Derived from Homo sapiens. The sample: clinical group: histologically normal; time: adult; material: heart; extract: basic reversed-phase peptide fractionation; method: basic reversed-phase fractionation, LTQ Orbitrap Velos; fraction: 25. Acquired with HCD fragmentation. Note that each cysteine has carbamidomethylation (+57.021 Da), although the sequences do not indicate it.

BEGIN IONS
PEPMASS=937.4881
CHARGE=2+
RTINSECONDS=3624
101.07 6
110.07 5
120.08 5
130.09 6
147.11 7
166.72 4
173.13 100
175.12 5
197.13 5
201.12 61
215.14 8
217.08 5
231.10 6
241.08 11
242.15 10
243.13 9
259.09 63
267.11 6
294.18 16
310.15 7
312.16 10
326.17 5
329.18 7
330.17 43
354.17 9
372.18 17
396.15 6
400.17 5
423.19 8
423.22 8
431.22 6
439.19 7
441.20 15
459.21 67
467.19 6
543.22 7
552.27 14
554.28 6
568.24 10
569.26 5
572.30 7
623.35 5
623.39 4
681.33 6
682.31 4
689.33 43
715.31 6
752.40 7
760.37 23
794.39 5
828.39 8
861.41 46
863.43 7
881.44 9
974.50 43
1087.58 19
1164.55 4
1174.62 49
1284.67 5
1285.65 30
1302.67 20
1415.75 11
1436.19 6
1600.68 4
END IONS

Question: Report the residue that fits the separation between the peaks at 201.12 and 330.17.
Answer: A gap of 129.05 fits glutamate (E), residue mass 129.04.

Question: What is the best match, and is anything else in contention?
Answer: SIEEIQSLITAHEQ[+0.9840]FK
Confidence in the match: 99%

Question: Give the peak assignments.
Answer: 173.13 -> a2, 459.21 -> b4, 259.09 -> internal EE, 201.12 -> b2, 1174.62 -> y10, 861.41 -> y7, 330.17 -> b3, 689.33 -> y5, 974.50 -> y8, 1285.65 -> y11-NH3, 760.37 -> y6, 1302.67 -> y11, 1087.58 -> y9, 372.18 -> internal IEE, 294.18 -> y2, 441.20 -> b4-H2O, 552.27 -> y4, 1415.75 -> y12, 241.08 -> internal EE-H2O, 242.15 -> internal IQ, 312.16 -> b3-H2O, 354.17 -> internal IEE-H2O, 243.13 -> internal IE, 215.14 -> internal IT, 423.22 -> y3, 329.18 -> internal IQS, 310.15 -> internal TAH, 439.19 -> internal TAHE, 543.22 -> internal HEQ[+0.9840]F, 572.30 -> b5, 147.11 -> y1, 396.15 -> internal HEQ[+0.9840], 431.22 -> a4, 554.28 -> b5-H2O, 130.09 -> y1-NH3, 267.11 -> internal HE, 231.10 -> internal EE-CO, 101.07 -> imm(Q), 467.19 -> internal AHEQ[+0.9840], 1284.67 -> y11-H2O, 110.07 -> imm(H), 120.08 -> imm(F), 197.13 -> internal IT-H2O